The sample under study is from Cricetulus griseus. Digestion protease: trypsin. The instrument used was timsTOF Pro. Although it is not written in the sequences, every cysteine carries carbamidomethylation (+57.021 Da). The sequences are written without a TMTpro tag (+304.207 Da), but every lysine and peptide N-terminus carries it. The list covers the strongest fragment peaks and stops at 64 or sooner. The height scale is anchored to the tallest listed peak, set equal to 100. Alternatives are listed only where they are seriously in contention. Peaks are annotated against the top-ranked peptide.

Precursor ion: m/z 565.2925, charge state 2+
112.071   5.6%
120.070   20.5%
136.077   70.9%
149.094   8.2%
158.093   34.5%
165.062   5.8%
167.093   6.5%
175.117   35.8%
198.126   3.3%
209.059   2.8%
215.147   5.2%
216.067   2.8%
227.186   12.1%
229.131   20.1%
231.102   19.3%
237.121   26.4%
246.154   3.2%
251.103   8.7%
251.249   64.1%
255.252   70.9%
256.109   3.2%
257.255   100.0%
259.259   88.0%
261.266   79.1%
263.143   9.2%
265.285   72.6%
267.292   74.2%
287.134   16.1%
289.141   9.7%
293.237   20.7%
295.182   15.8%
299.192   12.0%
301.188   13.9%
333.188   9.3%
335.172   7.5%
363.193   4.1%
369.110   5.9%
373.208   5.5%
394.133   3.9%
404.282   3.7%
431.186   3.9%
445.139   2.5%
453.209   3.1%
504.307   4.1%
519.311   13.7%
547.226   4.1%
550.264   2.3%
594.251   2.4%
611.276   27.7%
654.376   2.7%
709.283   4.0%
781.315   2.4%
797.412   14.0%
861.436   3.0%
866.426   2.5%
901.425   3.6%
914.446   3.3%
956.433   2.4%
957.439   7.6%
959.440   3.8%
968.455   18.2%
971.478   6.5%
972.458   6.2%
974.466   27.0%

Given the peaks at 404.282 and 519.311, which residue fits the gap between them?
Difference 115.029, in line with aspartate (D) (residue mass 115.027).

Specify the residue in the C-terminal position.
R, that is, arginine.

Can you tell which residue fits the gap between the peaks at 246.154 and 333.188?
Gap of 87.034 observed, consistent with residue mass 87.032 for serine (S).

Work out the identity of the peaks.
y1 +R	175.117
y2 +A	246.154
y3 +S	333.188
y5 +YD	611.276
b1 +V	404.282
b2 +D	519.311
b4 +YD	797.412
y1-NH3	158.093
y2-NH3	229.131
y4-NH3	431.186
y5-NH3	594.251
y6-NH3	709.283
b5-H2O	866.426
a3	654.376
Y immonium	136.077

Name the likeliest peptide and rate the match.
* VDYDSAR, 95%

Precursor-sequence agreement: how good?
Using the theoretical m/z of 565.2941, one obtains an error of -2.8 ppm.

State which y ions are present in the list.
y1, y2, y3 and y5.

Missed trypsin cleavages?
No site was missed.

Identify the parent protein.
Amphiphysin (H671_3g8579, A0A061IG48), residues 143 to 149; the same sequence is also encoded elsewhere (other genes: 7).